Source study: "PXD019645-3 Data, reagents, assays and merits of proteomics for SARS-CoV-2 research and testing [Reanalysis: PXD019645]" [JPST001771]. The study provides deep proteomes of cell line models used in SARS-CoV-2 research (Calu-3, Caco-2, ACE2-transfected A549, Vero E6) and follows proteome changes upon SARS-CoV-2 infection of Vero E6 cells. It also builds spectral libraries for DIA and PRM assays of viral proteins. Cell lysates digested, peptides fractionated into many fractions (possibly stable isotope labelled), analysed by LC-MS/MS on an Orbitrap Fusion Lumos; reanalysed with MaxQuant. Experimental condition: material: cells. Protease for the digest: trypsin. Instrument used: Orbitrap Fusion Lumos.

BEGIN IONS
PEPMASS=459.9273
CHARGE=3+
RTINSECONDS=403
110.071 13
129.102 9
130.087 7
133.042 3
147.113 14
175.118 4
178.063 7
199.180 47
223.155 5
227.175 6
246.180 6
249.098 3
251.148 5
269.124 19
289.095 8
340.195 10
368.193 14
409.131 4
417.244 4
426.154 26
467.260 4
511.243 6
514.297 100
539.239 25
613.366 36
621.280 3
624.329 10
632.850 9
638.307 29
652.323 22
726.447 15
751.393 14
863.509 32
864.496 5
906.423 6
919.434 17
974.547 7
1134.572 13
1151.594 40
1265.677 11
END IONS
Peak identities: y1 at 147.113; y2 at 246.180; y4 at 417.244; y5 at 514.297; y6 at 613.366; y7 at 726.447; y8 at 863.509; y10 at 1151.594; y11++ at 632.850; b2 at 227.175; b5 at 652.323; y1-H2O at 129.102; y1-NH3 at 130.087; y9-NH3 at 974.547; y10-NH3 at 1134.572; y11-NH3++ at 624.329; a2 at 199.180; int(HI-CO) at 223.155; int(HI) at 251.148; int(PGN) at 269.124; int(C[Carbamidomethyl]Q) at 289.095; int(VPGN) at 368.193; int(C[Carbamidomethyl]QH) at 426.154; int(IC[Carbamidomethyl]QH) at 539.239; imm(H) at 110.071; imm(C(cam)) at 133.042
Possible sequences:
- LIC[Carbamidomethyl]QHIVPGNVK (0.99)
Molecular formula: C61H104N18O16S | Error: +0.2 ppm | Share of listed intensity explained: 80% | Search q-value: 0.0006 | Observed mass: 1376.760 Da | Stretches of unproven order: C3-Q4, G9-N10